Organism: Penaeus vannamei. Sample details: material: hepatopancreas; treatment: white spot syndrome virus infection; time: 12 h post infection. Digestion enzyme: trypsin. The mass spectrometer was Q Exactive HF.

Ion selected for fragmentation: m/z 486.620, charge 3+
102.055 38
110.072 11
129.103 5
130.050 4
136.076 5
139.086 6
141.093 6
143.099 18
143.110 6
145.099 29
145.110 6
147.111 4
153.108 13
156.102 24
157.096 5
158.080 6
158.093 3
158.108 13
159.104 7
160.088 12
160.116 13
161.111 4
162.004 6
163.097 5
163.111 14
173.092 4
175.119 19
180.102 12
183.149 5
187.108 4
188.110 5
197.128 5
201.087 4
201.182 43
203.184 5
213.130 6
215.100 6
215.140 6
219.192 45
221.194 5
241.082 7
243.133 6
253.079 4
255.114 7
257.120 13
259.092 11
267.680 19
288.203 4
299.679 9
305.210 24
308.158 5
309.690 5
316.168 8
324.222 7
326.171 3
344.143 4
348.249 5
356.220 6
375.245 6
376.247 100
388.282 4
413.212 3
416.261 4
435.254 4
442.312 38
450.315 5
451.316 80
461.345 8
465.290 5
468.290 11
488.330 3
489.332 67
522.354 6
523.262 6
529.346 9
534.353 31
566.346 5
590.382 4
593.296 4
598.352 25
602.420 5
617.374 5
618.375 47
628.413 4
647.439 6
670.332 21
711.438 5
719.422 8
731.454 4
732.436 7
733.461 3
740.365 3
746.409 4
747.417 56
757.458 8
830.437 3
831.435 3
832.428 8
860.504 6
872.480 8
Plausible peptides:
* [+304.2054]-AIEELM[+15.9949]K[+304.2054]	0.65
* [+304.2054]-ALEELM[+15.9949]K[+304.2054]	0.35
Matched peaks under the best match: 102.055: immonium E | 267.680: y2-64(2+) | 299.679: y2(2+) | 305.210: tag ion | 324.222: y3-64(2+) | 356.220: y3(2+) | 376.247: b1 | 451.316: y1 | 465.290: precursor-64(3+) | 489.332: b2 | 534.353: y2-64 | 590.382: a3 | 598.352: y2 | 618.375: b3 | 647.439: y3-64 | 711.438: y3 | 719.422: a4 | 747.417: b4 | 860.504: b5